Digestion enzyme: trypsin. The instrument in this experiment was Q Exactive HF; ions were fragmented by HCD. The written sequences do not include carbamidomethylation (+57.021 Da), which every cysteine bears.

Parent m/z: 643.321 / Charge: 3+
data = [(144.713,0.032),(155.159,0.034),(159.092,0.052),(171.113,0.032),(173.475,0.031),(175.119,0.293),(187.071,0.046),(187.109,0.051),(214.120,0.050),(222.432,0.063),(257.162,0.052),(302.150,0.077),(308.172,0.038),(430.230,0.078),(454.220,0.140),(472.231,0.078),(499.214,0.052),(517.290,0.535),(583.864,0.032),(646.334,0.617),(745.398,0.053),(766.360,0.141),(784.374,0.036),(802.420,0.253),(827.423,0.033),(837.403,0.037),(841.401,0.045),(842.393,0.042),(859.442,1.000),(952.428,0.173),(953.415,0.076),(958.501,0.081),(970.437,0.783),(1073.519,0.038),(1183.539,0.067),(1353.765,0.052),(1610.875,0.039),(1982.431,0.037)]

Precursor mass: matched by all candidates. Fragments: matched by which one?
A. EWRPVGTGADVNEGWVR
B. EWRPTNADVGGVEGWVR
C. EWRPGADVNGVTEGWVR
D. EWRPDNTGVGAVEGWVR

B = EWRPTNADVGGVEGWVR. Count of matched b and y ions: 6 for A, 12 for B, 4 for C and 6 for D.

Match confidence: 99%
Assignments: imm. W 159.092; y1 175.119; int(AD) 187.071; int(VGG) 214.120; y2-NH3 257.162; y8(2+) 430.230; b3-H2O 454.220; b3 472.231; int(PTNAD) 499.214; y4 517.290; y5 646.334; y6 745.398; b6-H2O 766.360; b6 784.374; y7 802.420; b7-H2O 837.403; y8 859.442; b8-H2O 952.428; b8-NH3 953.415; y9 958.501; b8 970.437; b11 1183.539